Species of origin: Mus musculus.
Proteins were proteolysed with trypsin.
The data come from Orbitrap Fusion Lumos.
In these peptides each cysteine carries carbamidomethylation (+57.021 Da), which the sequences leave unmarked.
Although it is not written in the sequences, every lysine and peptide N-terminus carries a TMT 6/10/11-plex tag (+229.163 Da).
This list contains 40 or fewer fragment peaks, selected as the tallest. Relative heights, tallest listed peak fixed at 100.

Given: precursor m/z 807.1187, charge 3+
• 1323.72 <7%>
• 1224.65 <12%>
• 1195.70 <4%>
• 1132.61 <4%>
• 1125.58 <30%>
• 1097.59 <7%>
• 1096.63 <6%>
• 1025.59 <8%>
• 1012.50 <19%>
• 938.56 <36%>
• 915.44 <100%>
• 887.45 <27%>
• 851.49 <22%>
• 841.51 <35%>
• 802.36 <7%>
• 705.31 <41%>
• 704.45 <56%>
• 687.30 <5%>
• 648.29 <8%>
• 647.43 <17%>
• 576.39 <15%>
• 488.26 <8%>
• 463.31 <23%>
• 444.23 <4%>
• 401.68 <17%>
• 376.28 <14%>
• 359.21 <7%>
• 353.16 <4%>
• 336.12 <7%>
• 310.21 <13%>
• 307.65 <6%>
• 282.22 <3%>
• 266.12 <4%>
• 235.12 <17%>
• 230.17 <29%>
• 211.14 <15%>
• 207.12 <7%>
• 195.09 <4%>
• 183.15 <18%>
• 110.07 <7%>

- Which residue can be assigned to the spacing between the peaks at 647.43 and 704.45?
  The gap equals 57.02 and corresponds to glycine (G), which has a residue mass of 57.02.

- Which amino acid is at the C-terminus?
  K, lysine.

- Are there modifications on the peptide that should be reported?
  Negative.

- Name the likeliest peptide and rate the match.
  EECGPLPIVVASPHGALSK
Reliability: confident, 99%

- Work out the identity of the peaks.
  110.07 -> Imm-H, 183.15 -> internal-PL-CO, 195.09 -> internal-HG, 207.12 -> internal-PH-CO, 211.14 -> internal-PL, 230.17 -> cleaved tag, 235.12 -> internal-PH, 266.12 -> internal-HGA, 310.21 -> internal-PIV, 359.21 -> b1, 376.28 -> y1, 463.31 -> y2, 488.26 -> b2, 576.39 -> y3, 647.43 -> y4, 648.29 -> b3, 687.30 -> b4-H2O, 704.45 -> y5, 705.31 -> b4, 802.36 -> b5, 841.51 -> y6, 887.45 -> a6, 915.44 -> b6, 938.56 -> y7, 1012.50 -> b7, 1025.59 -> y8, 1096.63 -> y9, 1097.59 -> a8, 1125.58 -> b8, 1195.70 -> y10, 1224.65 -> b9, 1323.72 -> b10

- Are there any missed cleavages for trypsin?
  There are none.

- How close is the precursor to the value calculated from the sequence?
  Theoretical m/z 807.1188; mass error -0.2 ppm.

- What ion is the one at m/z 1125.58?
  m/z 1125.58 is b8: the first 8 residues (EECGPLPI), charge 1+.